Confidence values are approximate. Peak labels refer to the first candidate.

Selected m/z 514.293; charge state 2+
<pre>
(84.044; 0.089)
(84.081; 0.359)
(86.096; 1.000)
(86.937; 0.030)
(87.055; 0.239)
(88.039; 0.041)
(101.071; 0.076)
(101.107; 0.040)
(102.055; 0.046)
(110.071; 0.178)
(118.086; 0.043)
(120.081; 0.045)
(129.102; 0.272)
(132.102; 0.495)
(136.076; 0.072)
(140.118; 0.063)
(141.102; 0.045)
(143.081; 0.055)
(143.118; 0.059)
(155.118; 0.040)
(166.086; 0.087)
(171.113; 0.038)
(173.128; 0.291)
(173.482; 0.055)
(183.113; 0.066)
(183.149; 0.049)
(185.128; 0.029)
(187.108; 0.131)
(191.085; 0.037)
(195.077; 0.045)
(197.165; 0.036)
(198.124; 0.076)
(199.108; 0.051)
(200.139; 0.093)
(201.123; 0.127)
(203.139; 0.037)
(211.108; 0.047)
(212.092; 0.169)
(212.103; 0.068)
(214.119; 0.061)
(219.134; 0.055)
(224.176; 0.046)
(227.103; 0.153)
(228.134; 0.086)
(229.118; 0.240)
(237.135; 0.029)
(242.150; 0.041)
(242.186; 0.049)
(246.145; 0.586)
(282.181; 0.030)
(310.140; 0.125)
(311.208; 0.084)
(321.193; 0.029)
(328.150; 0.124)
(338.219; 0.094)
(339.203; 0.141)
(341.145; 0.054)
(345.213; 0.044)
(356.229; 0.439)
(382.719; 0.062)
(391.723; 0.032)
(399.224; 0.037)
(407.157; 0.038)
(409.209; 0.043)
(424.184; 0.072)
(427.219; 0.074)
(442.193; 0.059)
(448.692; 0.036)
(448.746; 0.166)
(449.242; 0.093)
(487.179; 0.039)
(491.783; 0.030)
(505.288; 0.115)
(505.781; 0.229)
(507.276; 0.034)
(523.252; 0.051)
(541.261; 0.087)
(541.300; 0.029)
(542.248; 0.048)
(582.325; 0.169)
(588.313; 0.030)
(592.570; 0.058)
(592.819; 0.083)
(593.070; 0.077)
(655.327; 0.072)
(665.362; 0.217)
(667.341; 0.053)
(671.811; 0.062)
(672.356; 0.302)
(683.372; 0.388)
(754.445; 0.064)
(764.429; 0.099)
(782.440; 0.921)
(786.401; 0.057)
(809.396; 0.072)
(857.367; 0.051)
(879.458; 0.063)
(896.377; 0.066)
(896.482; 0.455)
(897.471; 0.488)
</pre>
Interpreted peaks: imm(E-H2O) = 84.044, imm(K-NH3) = 84.081, imm(L/I) = 86.096, imm(N) = 87.055, a1 = 101.107, imm(E) = 102.055, y1 = 132.102, internal TV-CO = 173.128, internal TV-H2O = 183.113, internal PE-CO = 199.108, internal TV = 201.123, internal NP = 212.103, internal VN = 214.119, b2-H2O = 224.176, internal PE = 227.103, y2-H2O = 228.134, y2-NH3 = 229.118, b2 = 242.186, y2 = 246.145, internal PET-H2O = 310.140, internal PET = 328.150, b3-H2O = 338.219, b3-NH3 = 339.203, internal NPE = 341.145, y3 = 345.213, b3 = 356.229, b7-H2O++ = 382.719, b7++ = 391.723, internal PETV = 427.219, internal NPET = 442.193, b8++ = 448.746, prec-H2O++ = 505.288, prec-NH3++ = 505.781, internal PETVN = 541.261, b5 = 582.325, y6-NH3 = 655.327, b6-H2O = 665.362, y6 = 672.356, b6 = 683.372, a7 = 754.445, b7-H2O = 764.429, b7 = 782.440, y7 = 786.401, b8-NH3 = 879.458, b8 = 896.482
First choice: KINPETVNL
Est. probability: 99%
PTMs: none; Chemical formula: C45H78N12O15; Species: Homo sapiens; Measured neutral mass: 1026.571 Da; Order not shown by the fragments: K1-I2, P4-E5

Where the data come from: The sample derives from Homo sapiens. The sample: run type: fraction series; strain: SK-N-MC expressing HLA-A*02:01; material: cells; health: Ewing sarcoma; treatment: interferon gamma; dose: 100 IU/mL; time: 24 h; extract: HLA class I peptides (bb7.2 immunoprecipitation); fraction: 7. Keep in mind that nobody digested this sample with a protease before measuring it. These are HCD spectra acquired on Orbitrap Fusion.